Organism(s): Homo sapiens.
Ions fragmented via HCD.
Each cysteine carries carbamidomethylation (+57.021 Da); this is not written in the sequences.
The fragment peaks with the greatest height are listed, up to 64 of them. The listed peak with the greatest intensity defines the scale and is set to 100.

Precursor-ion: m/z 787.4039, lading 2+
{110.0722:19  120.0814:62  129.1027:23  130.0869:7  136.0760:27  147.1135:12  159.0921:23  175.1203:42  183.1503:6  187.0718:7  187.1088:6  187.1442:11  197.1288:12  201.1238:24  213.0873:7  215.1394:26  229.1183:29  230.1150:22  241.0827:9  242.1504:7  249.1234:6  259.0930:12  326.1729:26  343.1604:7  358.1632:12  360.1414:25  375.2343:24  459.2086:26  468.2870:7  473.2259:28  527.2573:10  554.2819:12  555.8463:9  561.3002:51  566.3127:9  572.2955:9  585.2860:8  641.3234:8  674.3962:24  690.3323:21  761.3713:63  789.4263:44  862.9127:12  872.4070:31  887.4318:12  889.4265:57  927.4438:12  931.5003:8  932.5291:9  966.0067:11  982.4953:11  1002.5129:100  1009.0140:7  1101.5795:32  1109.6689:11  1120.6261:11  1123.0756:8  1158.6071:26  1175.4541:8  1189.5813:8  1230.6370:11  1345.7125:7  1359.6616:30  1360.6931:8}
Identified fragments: 147.1135 is y1 +K, 690.3323 is y6, 761.3713 is y7 +A, 889.4265 is y8 +Q, 1002.5129 is y9 +I, 1101.5795 is y10 +V, 1230.6370 is y11 +E, 1359.6616 is y12 +E, 215.1394 is b2 +LT, 473.2259 is b4 +EE, 572.2955 is b5 +V, 129.1027 is y1-H2O, 130.0869 is y1-NH3, 872.4070 is y8-NH3, 197.1288 is b2-H2O, 326.1729 is b3-H2O, 554.2819 is b5-H2O, 187.1442 is a2, 358.1632 is EEV internal, 360.1414 is TEE internal, 459.2086 is TEEV internal
Best candidate: LTEEVIQAEGEEVK
Assignment confidence: confident, 99%
Alternative assignments: none
PTMs: none
Theoretical neutral mass: 1572.7883 Da
Precursor error: +3.2 ppm
Share of listed intensity explained: 46%
Cleavages seen: 8 of 13
From protein: Proteoglycan 3 (PRG3, Q9Y2Y8)
Location: 52-65
Species: Homo sapiens